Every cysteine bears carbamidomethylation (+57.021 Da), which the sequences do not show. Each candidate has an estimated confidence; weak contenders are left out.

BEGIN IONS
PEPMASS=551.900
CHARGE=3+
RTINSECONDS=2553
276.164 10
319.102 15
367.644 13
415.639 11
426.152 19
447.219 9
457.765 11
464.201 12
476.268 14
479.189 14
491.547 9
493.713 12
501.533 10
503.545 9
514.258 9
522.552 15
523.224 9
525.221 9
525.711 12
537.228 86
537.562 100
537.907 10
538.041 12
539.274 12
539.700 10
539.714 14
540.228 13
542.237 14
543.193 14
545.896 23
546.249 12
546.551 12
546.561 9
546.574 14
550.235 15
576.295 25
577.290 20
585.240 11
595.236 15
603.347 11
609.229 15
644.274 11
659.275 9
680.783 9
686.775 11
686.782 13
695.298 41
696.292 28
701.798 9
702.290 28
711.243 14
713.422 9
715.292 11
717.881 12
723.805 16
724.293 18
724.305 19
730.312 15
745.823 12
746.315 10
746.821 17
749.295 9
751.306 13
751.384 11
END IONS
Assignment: YTSIMTDVEHYTR, carrying a calcium ion in place of two protons (+37.947 Da) at an undetermined site (confidence 0.90)
Protein match: Actin, cytoplasmic 2 (NEF87_003313, A0ABY6HUK8)
Position in protein: 41-53
Protein's organism: Candidatus Lokiarchaeum
Measured neutral mass: 1652.678 Da
Fragment annotation: y_2 (276.164) | y_4 (576.295) | y_7²⁺ (479.189) | y_9²⁺ (595.236) | y_11²⁺ (695.298) | y_12²⁺ (745.823) | y_11-NH3²⁺ (686.782) | b_4-H2O (447.219) | precursor-H2O³⁺ (545.896)

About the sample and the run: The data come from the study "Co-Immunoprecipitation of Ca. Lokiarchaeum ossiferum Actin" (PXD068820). The biological material was derived from Candidatus Lokiarchaeum ossiferum. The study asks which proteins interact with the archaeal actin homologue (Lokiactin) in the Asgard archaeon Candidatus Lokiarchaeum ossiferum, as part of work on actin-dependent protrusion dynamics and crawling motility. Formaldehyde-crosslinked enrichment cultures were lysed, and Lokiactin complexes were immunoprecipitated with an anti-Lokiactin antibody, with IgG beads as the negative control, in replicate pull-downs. Conditions of this sample: material: formaldehyde-crosslinked cell lysate; treatment: anti-Lokiactin antibody pull-down; extract: immunoprecipitation, on-bead digest. Digestion: trypsin. Instrument = timsTOF HT.